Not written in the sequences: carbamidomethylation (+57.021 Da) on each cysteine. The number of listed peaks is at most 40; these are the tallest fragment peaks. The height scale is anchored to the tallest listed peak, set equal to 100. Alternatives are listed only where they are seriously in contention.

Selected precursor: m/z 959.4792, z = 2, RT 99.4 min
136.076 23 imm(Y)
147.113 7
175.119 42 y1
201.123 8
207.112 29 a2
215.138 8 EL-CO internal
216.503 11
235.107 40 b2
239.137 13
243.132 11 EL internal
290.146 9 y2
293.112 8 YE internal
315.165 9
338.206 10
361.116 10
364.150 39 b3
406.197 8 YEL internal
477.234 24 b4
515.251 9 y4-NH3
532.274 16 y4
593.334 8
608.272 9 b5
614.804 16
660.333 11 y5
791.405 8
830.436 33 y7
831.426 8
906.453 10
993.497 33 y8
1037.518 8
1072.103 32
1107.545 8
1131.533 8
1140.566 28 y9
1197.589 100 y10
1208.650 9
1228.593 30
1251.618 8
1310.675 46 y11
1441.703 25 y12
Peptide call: AYELMLGFYGIQLEDR
Match confidence: 0.99
Chemical formula: C88H132N20O26S
Theoretical neutral mass: 1916.9342 Da
Mass error: +5.0 ppm
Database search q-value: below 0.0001
Protein: Opioid growth factor receptor (Ogfr, Q99PG2)
Residues: 160-175
Protein's organism: Mus musculus
Measured neutral mass: 1916.944 Da
Order taken from the database: A1-Y2, G10-I11, L13-E14

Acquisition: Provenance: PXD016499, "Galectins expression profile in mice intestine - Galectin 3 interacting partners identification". The sample was taken from Mus musculus. The sample: strain: C57BL/6; material: jejunum enterocytes. Protease: trypsin. Dissociation method: HCD.